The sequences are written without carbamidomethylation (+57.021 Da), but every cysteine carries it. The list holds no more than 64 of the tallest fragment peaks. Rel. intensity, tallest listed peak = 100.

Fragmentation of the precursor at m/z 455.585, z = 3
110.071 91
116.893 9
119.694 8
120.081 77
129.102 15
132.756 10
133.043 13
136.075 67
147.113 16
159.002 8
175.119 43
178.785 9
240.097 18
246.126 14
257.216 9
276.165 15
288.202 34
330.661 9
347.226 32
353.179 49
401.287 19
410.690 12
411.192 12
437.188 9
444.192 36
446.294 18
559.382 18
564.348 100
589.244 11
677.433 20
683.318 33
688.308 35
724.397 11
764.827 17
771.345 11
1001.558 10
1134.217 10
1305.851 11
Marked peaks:
m/z 175.119: y1
m/z 288.202: y2
m/z 401.287: y3
m/z 564.348: y4
m/z 677.433: y5
m/z 444.192: b4
m/z 688.308: b6
m/z 589.244: internal-PSCPF
m/z 120.081: immonium F
m/z 133.043: immonium C(cam)
m/z 136.075: immonium Y
Candidate: VPSCPFIYIIR - 99%
Elemental formula: C65H101N15O15S
Calculated mass: 1363.7322 Da
Explained intensity: 48%
Cleavages seen: 6 of 10
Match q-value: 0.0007
Protein match: Nuclear pore complex protein Nup85 (Nup85, Q8R480)
Observed mass: 1363.733 Da
Residues whose order the peaks leave open: V1-C4, P5-F6

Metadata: Sample: Mus musculus. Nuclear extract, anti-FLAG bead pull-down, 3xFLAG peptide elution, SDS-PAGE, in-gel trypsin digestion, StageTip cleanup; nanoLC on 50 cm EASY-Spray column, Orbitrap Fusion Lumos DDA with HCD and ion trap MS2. Sample conditions: strain: E14 embryonic stem cells; material: nuclear extract; genotype: endogenous N-terminal FLAG-HA-tagged Kat6b; treatment: FLAG affinity purification, bait KAT6B; extract: anti-FLAG pull-down eluate, in-gel trypsin digest. For digestion, trypsin was used. Recorded with HCD fragmentation (instrument: Orbitrap Fusion Lumos).